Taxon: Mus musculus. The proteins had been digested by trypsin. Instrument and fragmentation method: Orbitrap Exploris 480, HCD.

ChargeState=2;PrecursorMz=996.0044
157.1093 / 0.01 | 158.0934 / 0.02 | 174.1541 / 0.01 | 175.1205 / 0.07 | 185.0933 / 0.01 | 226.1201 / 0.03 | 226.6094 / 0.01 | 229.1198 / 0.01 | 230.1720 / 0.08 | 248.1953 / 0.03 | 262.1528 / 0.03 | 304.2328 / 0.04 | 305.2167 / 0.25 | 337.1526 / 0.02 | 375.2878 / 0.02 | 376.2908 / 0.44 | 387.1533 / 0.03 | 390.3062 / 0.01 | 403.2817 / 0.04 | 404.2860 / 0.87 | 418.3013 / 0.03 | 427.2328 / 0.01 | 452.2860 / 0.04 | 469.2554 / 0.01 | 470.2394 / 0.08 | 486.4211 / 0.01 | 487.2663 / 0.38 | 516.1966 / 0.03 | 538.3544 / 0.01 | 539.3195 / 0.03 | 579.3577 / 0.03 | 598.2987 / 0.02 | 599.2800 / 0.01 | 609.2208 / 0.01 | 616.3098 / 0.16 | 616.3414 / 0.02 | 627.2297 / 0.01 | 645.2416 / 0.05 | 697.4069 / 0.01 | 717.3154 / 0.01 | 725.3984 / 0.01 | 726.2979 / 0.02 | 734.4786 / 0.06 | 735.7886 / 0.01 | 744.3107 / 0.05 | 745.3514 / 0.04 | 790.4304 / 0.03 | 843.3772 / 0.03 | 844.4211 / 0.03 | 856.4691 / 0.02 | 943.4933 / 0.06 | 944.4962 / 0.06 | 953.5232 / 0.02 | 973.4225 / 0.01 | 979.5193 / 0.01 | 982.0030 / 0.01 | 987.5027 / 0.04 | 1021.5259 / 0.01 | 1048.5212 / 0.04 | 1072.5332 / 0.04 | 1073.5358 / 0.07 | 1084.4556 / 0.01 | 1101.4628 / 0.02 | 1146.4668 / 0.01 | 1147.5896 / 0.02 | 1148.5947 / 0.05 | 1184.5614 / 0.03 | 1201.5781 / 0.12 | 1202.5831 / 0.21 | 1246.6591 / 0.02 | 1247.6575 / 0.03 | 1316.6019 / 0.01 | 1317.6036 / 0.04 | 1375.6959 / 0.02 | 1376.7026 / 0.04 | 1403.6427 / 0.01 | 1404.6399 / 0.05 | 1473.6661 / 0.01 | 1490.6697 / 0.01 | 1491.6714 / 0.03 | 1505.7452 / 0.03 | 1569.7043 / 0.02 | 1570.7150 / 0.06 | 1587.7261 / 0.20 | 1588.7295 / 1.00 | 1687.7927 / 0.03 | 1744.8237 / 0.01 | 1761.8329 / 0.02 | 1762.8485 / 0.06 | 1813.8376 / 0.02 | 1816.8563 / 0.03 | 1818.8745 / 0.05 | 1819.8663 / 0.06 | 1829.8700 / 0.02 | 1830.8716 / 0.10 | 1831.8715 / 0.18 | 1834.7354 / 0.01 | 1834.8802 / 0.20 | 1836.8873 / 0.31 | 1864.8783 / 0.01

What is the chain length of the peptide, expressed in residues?
It has 15 residues.

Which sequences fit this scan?
[TMTpro]-VPSSDEEVVEEPQSR [near certain, 99%]

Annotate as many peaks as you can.
y1-H2O 157.1093
y1-NH3 158.0934
y1 175.1205
PS internal 185.0933
PQ internal 226.1201
EV internal 229.1198
y2 262.1528
tag ion 305.2167
a1 376.2908
PSSD internal 387.1533
b1 404.2860
y4-H2O 469.2554
y4-NH3 470.2394
y4 487.2663
PSSDE internal 516.1966
y5-H2O 598.2987
y5-NH3 599.2800
y5 616.3098
PSSDEE internal 645.2416
y6 745.3514
b5 790.4304
y7 844.4211
y8 943.4933
y8+i 944.4962
b7 1048.5212
y9 1072.5332
b8 1147.5896
y10-NH3 1184.5614
y10 1201.5781
b9 1246.6591
y11 1316.6019
b10 1375.6959
y12 1403.6427
y13 1490.6697
y14-H2O 1569.7043
y14 1587.7261

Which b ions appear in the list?
b1, b5, b7, b8, b9 and b10.